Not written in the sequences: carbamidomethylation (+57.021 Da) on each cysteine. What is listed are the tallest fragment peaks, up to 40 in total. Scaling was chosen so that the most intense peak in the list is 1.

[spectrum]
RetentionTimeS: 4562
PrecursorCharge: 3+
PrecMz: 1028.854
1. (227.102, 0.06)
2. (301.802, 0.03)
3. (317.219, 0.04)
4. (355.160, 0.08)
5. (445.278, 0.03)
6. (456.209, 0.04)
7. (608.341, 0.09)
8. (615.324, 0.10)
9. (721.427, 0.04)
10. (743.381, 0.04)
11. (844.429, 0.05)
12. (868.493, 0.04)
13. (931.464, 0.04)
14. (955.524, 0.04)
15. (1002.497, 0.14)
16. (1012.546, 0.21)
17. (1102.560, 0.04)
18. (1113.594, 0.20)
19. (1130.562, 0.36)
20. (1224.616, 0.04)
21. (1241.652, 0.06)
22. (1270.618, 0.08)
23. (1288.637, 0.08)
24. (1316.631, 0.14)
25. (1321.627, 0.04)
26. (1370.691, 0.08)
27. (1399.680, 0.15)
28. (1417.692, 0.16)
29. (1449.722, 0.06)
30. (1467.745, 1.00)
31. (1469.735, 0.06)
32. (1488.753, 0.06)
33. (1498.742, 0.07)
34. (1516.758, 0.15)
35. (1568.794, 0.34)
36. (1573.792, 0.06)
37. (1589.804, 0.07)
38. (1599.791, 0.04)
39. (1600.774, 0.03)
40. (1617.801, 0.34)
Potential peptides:
* VRFPDQTSAQWTVTPEQTGSFLYQAVK - 0.99
Modified residues: none
Cleavages seen: 20 of 26
Protein: TUG ubiquitin-like domain-containing protein (SMACR_04581, A0A8S9A758)
Species: Sordaria macrospora
Order not fixed by the main ion series: V1-D5, A25-K27
Fragment annotation:
m/z 227.10: int PE
m/z 317.22: y(3)
m/z 355.16: int PEQ
m/z 445.28: y(4)
m/z 456.21: int TPEQ
m/z 608.34: y(5)
m/z 615.32: b(5)
m/z 721.43: y(6)
m/z 743.38: b(6)
m/z 844.43: b(7)
m/z 868.49: y(7)
m/z 931.46: b(8)
m/z 955.52: y(8)
m/z 1002.50: b(9)
m/z 1012.55: y(9)
m/z 1102.56: a(10)
m/z 1113.59: y(10)
m/z 1130.56: b(10)
m/z 1224.62: y(11)-NH3
m/z 1241.65: y(11)
m/z 1288.64: a(11)
m/z 1316.63: b(11)
m/z 1370.69: y(12)
m/z 1399.68: b(12)-H2O
m/z 1417.69: b(12)
m/z 1467.75: y(13)
m/z 1488.75: a(13)
m/z 1498.74: b(13)-H2O
m/z 1516.76: b(13)
m/z 1568.79: y(14)
m/z 1589.80: a(14)
m/z 1599.79: b(14)-H2O
m/z 1600.77: b(14)-NH3
m/z 1617.80: b(14)

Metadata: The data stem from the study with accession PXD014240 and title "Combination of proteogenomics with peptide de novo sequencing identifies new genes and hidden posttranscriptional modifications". Sample origin: Sordaria macrospora. The protein sample was treated with trypsin for digestion.